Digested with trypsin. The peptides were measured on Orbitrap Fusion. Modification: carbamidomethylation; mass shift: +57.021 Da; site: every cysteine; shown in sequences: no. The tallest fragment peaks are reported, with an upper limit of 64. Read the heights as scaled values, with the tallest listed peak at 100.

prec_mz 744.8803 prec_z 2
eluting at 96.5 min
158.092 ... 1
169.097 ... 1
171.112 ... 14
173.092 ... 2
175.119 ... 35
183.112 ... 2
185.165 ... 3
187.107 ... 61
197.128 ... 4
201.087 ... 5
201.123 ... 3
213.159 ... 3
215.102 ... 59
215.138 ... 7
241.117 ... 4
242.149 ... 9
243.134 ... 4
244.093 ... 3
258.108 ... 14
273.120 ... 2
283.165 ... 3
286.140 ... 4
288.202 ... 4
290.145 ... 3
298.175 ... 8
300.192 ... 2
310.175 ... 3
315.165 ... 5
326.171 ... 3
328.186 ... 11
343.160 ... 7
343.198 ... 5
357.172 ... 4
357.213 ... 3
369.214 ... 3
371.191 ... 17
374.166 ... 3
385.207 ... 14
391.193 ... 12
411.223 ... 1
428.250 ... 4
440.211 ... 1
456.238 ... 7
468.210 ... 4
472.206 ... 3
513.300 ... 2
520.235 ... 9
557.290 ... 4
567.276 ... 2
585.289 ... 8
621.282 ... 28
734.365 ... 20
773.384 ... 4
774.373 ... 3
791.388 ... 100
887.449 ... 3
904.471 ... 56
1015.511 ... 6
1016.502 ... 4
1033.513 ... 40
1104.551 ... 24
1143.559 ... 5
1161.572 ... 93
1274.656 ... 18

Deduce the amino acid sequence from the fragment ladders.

The precursor ion (m/z 744.8803, charge 2+) has a neutral mass of 1487.746 Da.

With water plus a proton (19.018) as the starting point, the y ladder from the C-terminus reads:
y1 175.119: +156.101 = R
y2 290.145: +115.026 = D
y3 391.193: +101.048 = T
y4 520.235: +129.042 = E
y5 621.282: +101.047 = T
y6 734.365: +113.083 = L/I
y7 791.388: +57.023 = G
y8 904.471: +113.083 = L/I
y9 1033.513: +129.042 = E
y10 1104.551: +71.038 = A
y11 1161.572: +57.021 = G
y12 1274.656: +113.084 = L/I
Gap from the last y ion to MH+: 214.10 = perhaps D + V (order unknown)

b ions, from the N-terminus, starting at a proton (1.007):
b2 215.102: +214.095 = perhaps D + V (order unknown)
b3 328.186: +113.084 = L/I
b4 385.207: +57.021 = G
b6 585.289: +200.082 = perhaps A + E (order unknown)

Together the steps give [214.095 Da]LGAELGLTETDR, with each open stretch written as its mass. Leu and Ile weigh the same, so both are written L.

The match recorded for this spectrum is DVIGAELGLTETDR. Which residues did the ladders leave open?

Gap 214.095 -> DV (214.095)
The whole peptide comes to 1487.747 Da, against 1487.746 measured.

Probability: 0.99
Fragment annotation:
ion	m/z
y7	791.388
y11	1161.572
a2	187.107
b2	215.102
y8	904.471
y9	1033.513
y1	175.119
y5	621.282
y10	1104.551
y6	734.365
y12	1274.656
int(IGAE)	371.191
int(GAE)	258.108
int(IG)	171.112
b4	385.207
y3	391.193
b3	328.186
int(IGA)	242.149
y4	520.235
b6	585.289
int(LT)	215.138
y9-18	1015.511
int(AE)	201.087
y11-18	1143.559
int(LT-18)	197.128
a6	557.290
y7-18	773.384
int(EL)	243.134
y2	290.145
int(VI-28)	185.165
y3-17	374.166
int(VI)	213.159
a4	357.213
y8-17	887.449
b3-18	310.175
y2-17	273.120
int(AE-28)	173.092
a3	300.192
b6-18	567.276
y1-17	158.092